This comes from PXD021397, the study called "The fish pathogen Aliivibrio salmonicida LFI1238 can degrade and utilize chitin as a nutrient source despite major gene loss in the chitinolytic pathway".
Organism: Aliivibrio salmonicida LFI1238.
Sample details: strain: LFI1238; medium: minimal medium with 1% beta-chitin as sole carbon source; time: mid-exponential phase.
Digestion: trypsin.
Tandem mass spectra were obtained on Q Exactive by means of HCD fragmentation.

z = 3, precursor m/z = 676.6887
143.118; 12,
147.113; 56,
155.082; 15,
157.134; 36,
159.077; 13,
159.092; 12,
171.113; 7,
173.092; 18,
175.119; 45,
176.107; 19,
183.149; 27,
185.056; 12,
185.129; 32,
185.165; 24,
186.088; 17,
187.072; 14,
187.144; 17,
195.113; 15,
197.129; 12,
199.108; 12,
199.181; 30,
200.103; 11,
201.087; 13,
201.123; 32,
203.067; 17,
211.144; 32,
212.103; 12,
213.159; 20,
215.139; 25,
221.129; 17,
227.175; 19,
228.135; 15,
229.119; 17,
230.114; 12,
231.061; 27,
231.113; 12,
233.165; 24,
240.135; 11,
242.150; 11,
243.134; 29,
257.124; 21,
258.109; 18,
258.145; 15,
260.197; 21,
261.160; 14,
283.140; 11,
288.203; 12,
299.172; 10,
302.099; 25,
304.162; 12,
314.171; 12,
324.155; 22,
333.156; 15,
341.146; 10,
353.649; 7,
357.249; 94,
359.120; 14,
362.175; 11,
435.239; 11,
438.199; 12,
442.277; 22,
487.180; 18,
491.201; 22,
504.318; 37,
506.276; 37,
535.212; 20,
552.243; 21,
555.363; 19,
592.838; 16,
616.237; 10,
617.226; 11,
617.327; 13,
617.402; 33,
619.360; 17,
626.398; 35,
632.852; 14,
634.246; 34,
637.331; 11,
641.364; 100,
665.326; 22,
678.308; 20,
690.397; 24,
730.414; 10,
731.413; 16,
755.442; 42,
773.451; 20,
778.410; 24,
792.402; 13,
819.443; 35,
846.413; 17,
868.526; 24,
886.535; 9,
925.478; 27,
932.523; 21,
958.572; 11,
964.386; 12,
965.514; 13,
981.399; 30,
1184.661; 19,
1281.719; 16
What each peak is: y1 (147.113) | y2 (260.197) | y3 (357.249) | y4 (504.318) | y5 (617.402) | y8 (958.572) | y10 (1184.661) | y10++ (592.838) | y11 (1281.719) | y11++ (641.364) | b2 (231.061) | b3 (302.099) | b4 (359.120) | b5 (487.180) | b6 (634.246) | y11-NH3++ (632.852) | b6-H2O (616.237) | b6-NH3 (617.226) | a2 (203.067) | int AGQ (257.124) | int PPE (324.155) | int GQF (333.156) | int PEN (341.146) | int PPEN (438.199) | int PPENN (552.243) | int PPENNI (665.326)
Matches:
- DDAGQFIPPENNIIFPLK (almost certain)
PTMs: none; Formula: C94H142N22O28; Calculated monoisotopic mass: 2027.0364 Da; Precursor mass error: +3.9 ppm; Matched intensity: 33%; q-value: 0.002; Taxon: Aliivibrio salmonicida; Precursor neutral mass: 2027.044 Da